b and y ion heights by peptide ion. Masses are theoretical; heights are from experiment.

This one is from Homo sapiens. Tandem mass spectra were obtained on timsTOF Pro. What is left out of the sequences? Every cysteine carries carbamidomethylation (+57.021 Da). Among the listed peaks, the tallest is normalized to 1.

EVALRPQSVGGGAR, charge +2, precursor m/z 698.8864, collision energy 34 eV
229.118(0.746) b2
417.220(0.678) y5
516.289(0.203) y6
569.341(0.695) b5
603.321(0.864) y7
731.379(0.424) y8
828.432(0.186) y9
1151.617(1.000) b12

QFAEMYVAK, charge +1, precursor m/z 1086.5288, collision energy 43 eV
480.282(0.815) y4
611.322(0.185) y5
770.318(0.926) b6
869.386(0.407) b7
940.423(1.000) b8

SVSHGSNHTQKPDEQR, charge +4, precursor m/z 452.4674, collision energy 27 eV
303.178(0.290) y2
322.654(0.400) y5^2
386.701(0.572) y6^2
411.199(0.393) b4
432.220(0.973) y3
468.220(0.324) b5
547.247(0.393) y4
569.784(0.572) y9^2
626.805(0.234) y10^2
644.300(1.000) y5
669.295(0.290) b7
698.832(0.435) y12^2
772.395(0.634) y6
900.453(0.138) y7
1001.501(0.083) y8

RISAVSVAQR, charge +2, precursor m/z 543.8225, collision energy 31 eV
303.178(0.409) y2
527.330(0.925) b5
560.315(0.333) y5
614.362(0.656) b6
659.383(0.365) y6
713.430(0.925) b7
730.421(0.667) y7
784.468(1.000) b8
817.453(0.699) y8
912.526(0.559) b9
930.537(0.441) y9

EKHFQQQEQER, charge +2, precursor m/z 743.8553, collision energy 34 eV
258.145(0.604) b2
542.272(0.256) b4
561.263(0.558) y4
817.380(0.512) y6
926.448(0.233) b7
945.438(0.651) y7
1092.507(1.000) y8

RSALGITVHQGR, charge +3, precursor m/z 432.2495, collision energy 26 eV
232.140(0.193) y2
244.140(0.251) b2
249.133(0.230) y4^2
315.178(0.317) b3
349.191(0.210) y6^2
350.211(0.177) b7^2
360.199(0.486) y3
428.262(0.111) b4
468.275(0.271) b9^2
485.283(0.988) b5
497.258(1.000) y4
532.304(0.337) b10^2
596.326(0.457) y5
598.367(0.490) b6
697.374(0.522) y6
699.415(0.428) b7
798.483(0.247) b8
867.480(0.144) y8

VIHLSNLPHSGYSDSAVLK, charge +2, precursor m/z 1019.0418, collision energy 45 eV
260.197(0.297) y2
350.219(0.593) b3
359.265(0.381) y3
430.302(0.331) y4
463.303(1.000) b4
517.334(0.559) y5
550.335(0.746) b5
632.361(0.305) y6
664.378(0.585) b6
719.393(0.186) y7
777.462(0.644) b7
874.515(0.415) b8
882.457(0.110) y8
939.478(0.322) y9
1011.573(0.356) b9
1026.510(0.093) y10
1098.605(0.212) b10
1163.569(0.169) y11
1260.622(0.229) y12
1574.781(0.085) y15

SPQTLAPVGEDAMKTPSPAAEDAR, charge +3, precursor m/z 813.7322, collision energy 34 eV
313.151(0.116) b3
561.263(0.651) y5
632.300(0.419) y6
729.353(0.279) y7
816.385(0.918) y8
904.448(0.686) b18^2
921.439(0.802) y18^2
939.967(1.000) b19^2
975.485(0.500) b20^2
980.505(0.732) b10
1128.052(0.721) y22^2

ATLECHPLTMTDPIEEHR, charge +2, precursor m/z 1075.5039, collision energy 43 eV
441.220(0.544) y3
712.308(0.386) b6
780.400(0.807) y6
809.361(1.000) b7
1228.563(0.790) y10

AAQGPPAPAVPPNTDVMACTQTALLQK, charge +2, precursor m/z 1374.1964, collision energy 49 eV
522.267(0.522) b6
593.304(0.435) b7
673.424(1.000) y6
761.394(0.935) b9
860.462(0.783) b10

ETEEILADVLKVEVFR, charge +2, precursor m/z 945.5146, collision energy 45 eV
322.187(0.446) y2
360.140(0.674) b3
421.256(0.511) y3
489.183(0.989) b4
550.298(0.272) y4
602.267(0.804) b5
649.367(0.304) y5
715.351(0.435) b6
777.462(0.674) y6
786.388(0.272) b7
890.546(0.739) y7
901.415(1.000) b8
989.614(0.620) y8
1000.483(0.130) b9
1104.641(0.500) y9
1113.567(0.109) b10
1175.678(0.337) y10
1288.762(0.109) y11
1401.846(0.326) y12